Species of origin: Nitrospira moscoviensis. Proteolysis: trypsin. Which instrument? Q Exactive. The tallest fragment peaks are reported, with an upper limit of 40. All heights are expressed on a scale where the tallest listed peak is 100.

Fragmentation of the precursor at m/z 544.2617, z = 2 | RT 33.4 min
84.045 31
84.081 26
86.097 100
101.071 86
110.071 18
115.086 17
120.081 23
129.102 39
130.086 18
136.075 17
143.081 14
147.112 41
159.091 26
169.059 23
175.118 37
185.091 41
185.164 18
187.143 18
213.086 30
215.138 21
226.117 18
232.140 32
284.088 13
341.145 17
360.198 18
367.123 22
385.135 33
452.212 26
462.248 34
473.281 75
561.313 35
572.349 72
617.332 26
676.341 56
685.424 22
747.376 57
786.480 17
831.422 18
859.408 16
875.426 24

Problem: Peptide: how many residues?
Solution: 10 amino acid residues.

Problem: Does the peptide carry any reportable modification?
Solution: Nope.

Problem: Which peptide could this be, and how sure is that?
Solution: {"DPQADVVMGR": 0.99}

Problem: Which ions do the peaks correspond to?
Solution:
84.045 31 imm Q-NH3
84.081 26 unknown
86.097 100 unknown
101.071 86 imm Q
110.071 18 unknown
115.086 17 unknown
120.081 23 unknown
129.102 39 unknown
130.086 18 unknown
136.075 17 unknown
143.081 14 unknown
147.112 41 unknown
159.091 26 unknown
169.059 23 unknown
175.118 37 y1
185.091 41 a2
185.164 18 unknown
187.143 18 unknown
213.086 30 b2
215.138 21 unknown
226.117 18 unknown
232.140 32 y2
284.088 13 unknown
341.145 17 b3
360.198 18 unknown
367.123 22 unknown
385.135 33 unknown
452.212 26 unknown
462.248 34 y4
473.281 75 unknown
561.313 35 y5
572.349 72 unknown
617.332 26 unknown
676.341 56 y6
685.424 22 unknown
747.376 57 y7
786.480 17 unknown
831.422 18 unknown
859.408 16 unknown
875.426 24 unknown